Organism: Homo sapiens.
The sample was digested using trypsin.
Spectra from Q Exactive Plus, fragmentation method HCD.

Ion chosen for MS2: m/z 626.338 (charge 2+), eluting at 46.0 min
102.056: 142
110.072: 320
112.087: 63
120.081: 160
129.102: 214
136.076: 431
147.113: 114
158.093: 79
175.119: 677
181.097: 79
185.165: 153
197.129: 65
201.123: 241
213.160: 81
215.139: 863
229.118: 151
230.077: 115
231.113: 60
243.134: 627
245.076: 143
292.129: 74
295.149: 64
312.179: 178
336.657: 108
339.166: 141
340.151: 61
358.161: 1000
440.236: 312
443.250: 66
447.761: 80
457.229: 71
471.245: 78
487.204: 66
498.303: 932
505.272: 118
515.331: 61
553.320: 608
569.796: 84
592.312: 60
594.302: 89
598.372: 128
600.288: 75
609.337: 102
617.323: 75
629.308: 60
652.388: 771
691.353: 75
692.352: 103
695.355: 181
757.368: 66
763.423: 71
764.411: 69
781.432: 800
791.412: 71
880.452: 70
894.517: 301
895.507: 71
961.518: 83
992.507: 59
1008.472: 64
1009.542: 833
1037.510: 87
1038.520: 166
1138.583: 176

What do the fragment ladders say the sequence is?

With a charge of 2+, the precursor at m/z 626.338 amounts to 1250.661 Da as a neutral molecule.

y series read C-terminus first; origin at water plus a proton (19.018):
y1 175.119: +156.101 = R
y2 312.179: +137.060 = H
y3 440.236: +128.057 = Q
y4 553.320: +113.084 = L/I
y5 652.388: +99.068 = V
y6 781.432: +129.044 = E
y7 894.517: +113.085 = L/I
y8 1009.542: +115.025 = D
y9 1138.583: +129.041 = E
Difference between MH+ and the last y ion: 113.09 = L/I

Beginning at a proton (1.007), read the b ions from the N-terminus:
b2 243.134: +242.127 = a gap, perhaps E + L/I, or K + N
b3 358.161: +115.027 = D
b4 471.245: +113.084 = L/I
b5 600.288: +129.043 = E

For the matched peptide, LEDLEVIQHR, the calculated mass is 1250.662 Da. Caveat: nothing in these steps tells L from I.

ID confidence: very high, 99%
Interpreted peaks: imm(E) 102.06 | imm(H) 110.07 | imm(R-NH3) 112.09 | y1-NH3 158.09 | y1 175.12 | int VI-CO 185.17 | int DL-CO 201.12 | int VI 213.16 | a2 215.14 | int DL 229.12 | b2 243.13 | int ED 245.08 | y2-NH3 295.15 | y2 312.18 | b3-H2O 340.15 | b3 358.16 | y3 440.24 | a4 443.25 | y7(2+) 447.76 | int DLEV 457.23 | b4 471.25 | int EDLE 487.20 | y8(2+) 505.27 | y4 553.32 | y9(2+) 569.80 | b5 600.29 | y5 652.39 | y6-H2O 763.42 | y6-NH3 764.41 | y6 781.43 | y7 894.52 | y8-NH3 992.51 | y8 1009.54 | y9 1138.58